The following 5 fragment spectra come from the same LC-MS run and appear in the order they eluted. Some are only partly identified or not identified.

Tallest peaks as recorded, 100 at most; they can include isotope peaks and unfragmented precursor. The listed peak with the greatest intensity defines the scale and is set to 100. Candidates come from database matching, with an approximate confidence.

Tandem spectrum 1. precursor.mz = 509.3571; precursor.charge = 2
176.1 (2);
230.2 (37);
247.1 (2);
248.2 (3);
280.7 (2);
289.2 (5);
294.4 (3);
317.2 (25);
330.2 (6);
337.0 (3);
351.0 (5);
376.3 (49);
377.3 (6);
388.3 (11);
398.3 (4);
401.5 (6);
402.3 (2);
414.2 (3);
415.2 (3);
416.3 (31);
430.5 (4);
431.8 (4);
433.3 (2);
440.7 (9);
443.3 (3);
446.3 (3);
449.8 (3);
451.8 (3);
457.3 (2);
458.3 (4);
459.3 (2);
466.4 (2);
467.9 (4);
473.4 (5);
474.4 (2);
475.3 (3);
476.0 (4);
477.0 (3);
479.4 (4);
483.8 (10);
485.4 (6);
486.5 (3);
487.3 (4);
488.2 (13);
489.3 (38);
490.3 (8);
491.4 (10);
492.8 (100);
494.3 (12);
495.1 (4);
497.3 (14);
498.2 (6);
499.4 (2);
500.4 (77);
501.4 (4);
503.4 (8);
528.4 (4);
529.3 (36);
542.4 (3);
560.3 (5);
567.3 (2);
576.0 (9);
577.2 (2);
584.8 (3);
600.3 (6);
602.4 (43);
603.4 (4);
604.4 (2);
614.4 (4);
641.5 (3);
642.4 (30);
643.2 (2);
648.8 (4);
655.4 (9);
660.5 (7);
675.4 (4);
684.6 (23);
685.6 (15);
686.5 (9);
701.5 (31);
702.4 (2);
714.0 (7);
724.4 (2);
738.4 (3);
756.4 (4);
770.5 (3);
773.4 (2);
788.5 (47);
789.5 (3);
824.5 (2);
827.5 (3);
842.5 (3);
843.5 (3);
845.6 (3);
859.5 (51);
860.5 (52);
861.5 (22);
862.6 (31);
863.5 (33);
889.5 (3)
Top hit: unknown
Observed mass: 1016.700 Da

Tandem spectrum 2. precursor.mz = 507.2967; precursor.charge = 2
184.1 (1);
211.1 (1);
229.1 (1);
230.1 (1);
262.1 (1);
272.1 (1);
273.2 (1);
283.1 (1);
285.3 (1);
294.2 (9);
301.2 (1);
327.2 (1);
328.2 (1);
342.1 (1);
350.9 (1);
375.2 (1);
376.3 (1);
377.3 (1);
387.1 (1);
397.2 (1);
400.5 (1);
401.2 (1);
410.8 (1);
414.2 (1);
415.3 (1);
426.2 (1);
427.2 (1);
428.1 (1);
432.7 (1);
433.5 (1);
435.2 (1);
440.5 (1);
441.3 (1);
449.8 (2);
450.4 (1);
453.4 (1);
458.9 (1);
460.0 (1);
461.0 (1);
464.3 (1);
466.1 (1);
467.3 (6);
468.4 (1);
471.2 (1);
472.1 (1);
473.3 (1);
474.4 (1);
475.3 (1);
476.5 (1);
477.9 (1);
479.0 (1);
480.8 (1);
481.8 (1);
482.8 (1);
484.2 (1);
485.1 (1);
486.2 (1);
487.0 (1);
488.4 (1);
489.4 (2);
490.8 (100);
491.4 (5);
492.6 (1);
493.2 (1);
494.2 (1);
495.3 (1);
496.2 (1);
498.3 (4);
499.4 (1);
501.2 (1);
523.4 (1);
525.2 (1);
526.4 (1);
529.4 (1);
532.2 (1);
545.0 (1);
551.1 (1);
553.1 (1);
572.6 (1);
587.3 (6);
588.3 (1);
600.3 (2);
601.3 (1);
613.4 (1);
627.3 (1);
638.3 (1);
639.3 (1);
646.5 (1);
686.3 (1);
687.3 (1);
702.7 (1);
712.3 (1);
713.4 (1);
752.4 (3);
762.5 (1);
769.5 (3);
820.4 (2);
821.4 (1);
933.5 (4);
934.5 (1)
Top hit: none found
Observed mass: 1012.579 Da

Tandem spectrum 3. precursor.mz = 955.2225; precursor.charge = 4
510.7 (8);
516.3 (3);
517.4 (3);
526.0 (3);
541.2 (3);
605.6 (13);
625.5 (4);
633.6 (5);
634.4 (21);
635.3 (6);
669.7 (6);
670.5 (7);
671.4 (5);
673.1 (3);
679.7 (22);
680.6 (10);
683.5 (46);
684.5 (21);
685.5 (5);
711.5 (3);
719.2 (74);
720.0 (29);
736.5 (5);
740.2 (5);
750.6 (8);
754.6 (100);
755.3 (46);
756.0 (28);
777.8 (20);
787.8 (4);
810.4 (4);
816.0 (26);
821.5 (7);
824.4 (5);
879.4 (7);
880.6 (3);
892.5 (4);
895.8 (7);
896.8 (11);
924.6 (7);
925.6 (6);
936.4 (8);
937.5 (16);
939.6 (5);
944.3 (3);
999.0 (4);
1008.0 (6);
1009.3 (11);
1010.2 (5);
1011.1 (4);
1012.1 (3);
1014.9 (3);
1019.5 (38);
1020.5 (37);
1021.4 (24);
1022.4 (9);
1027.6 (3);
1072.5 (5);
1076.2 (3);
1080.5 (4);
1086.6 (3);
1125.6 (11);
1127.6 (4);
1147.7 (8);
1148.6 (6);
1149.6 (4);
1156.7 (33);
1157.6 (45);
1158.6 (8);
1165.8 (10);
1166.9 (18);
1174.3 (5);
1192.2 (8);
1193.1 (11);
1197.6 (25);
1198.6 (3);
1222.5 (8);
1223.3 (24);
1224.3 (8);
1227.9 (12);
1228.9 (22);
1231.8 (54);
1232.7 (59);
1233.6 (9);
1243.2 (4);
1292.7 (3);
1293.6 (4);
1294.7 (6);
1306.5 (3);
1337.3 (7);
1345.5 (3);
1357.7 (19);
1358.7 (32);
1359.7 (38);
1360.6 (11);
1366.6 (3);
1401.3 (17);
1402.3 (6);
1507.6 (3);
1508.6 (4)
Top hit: [TMT6plex]-HQQEQEAEGVAAPADPEMVTLPLQPSSTMGQVGR, 90%
Elemental formula: C158[13C]4H262N45[15N]O56S2
Precursor error: -0.1 ppm
Protein: Bcl-2 homologous antagonist/killer (BAK1, Q16611)
Observed mass: 3816.861 Da
Peak assignments: y5 (516.3), b8(2+) (605.6), b10(2+) (683.5), b11(2+) (719.2), b12(2+) (754.6), b17(2+) or b6 (1009.3), y10 (1019.5), b7 (1080.5), y11 or y22-NH3(2+) (1147.7), b20-H2O(2+) (1165.8), y13 (1357.7), b12 (1507.6)

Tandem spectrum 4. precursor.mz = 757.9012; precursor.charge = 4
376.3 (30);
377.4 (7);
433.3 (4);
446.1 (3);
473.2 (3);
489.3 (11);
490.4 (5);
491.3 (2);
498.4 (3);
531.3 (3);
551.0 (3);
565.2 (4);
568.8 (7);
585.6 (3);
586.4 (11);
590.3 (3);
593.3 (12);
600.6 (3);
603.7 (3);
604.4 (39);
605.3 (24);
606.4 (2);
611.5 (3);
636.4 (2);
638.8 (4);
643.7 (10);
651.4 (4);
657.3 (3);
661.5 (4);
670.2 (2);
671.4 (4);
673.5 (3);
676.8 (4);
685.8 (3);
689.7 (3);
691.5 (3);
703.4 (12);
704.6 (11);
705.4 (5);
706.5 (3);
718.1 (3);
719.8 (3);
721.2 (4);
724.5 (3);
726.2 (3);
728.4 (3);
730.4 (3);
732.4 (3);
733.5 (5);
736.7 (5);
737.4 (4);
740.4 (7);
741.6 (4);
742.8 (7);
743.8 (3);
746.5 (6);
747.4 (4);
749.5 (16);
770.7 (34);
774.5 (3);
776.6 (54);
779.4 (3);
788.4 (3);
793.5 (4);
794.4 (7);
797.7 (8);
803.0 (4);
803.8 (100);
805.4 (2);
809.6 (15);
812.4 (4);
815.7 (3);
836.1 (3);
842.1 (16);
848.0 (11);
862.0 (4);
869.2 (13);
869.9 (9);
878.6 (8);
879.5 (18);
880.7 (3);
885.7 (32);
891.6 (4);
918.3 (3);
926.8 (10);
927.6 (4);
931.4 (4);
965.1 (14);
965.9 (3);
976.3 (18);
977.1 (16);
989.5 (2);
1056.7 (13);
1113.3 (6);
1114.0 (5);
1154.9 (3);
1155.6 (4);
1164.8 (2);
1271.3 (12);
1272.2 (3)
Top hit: [TMT6plex]-FGINIPSPEHSNTIDVC[Carbamidomethyl]NTVDIK[TMT6plex], 98%
Elemental formula: C127[13C]8H216N32[15N]2O42S
Precursor error: +0.5 ppm
Protein: E3 ubiquitin-protein ligase MSL2 (MSL2, Q9HCI7)
Observed mass: 3027.576 Da
Peak assignments: y1 (376.3), y2 (489.3), y2+i (490.4), y3-H2O (586.4), y3 (604.4), y4 (703.4), b5 (774.5), b13-H2O(2+) or b13-NH3(2+) (803.8), b14(2+) (869.2), b15(2+) (926.8), b16(2+) (976.3)

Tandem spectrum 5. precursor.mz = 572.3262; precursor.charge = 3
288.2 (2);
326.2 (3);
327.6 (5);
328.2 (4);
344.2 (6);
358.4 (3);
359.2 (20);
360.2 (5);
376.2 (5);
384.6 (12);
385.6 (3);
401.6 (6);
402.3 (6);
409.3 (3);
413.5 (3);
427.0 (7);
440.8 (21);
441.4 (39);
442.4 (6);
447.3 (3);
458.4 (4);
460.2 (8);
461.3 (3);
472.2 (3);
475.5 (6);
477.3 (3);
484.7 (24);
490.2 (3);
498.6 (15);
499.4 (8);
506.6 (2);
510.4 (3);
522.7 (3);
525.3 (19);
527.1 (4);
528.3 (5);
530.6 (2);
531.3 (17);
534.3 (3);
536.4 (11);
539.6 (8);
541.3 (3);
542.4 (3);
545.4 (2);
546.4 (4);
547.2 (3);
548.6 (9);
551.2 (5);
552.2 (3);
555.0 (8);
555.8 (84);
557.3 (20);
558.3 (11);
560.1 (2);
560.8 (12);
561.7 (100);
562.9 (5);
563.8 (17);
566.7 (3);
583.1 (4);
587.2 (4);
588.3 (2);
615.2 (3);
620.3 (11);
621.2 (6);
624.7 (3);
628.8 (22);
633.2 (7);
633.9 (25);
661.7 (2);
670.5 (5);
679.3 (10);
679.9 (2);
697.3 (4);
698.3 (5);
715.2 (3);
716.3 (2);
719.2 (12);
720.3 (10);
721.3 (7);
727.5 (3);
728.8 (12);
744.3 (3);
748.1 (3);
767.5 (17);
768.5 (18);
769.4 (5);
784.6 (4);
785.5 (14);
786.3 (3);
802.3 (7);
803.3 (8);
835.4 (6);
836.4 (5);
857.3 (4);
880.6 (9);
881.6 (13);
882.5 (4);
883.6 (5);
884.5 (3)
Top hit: [TMT6plex]-EFLTIYEDVK[TMT6plex], 30% / [TMT6plex]-EIDESLIFYK[TMT6plex], 10% / something else, 60%
The evidence is split between these peptides.
Observed mass: 1713.957 Da
Peak assignments (top candidate): b1 (359.2), b1+i (360.2), y1 (376.2), y5(2+) (441.4), y6(2+) or b6(2+) (498.6), y7(2+) (548.6), b7(2+) (563.8), y9(2+) (679.3), y4 (719.2)

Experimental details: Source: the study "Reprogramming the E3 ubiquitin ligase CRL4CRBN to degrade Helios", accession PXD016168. The sample analysed here came from Homo sapiens. Recorded for this sample: run type: fraction series; strain: Jurkat; material: cells; health: T-cell acute lymphoblastic leukemia cell line; time: 4 hours; tmt channels: vehicle (DMSO) x3, ALV1 1 µM, ALV2 1 µM; fraction: 5. The enzyme used for digestion was trypsin. Acquisition: CID on Orbitrap Fusion Lumos. Fragments were measured at unit resolution, so match them within 0.5 m/z.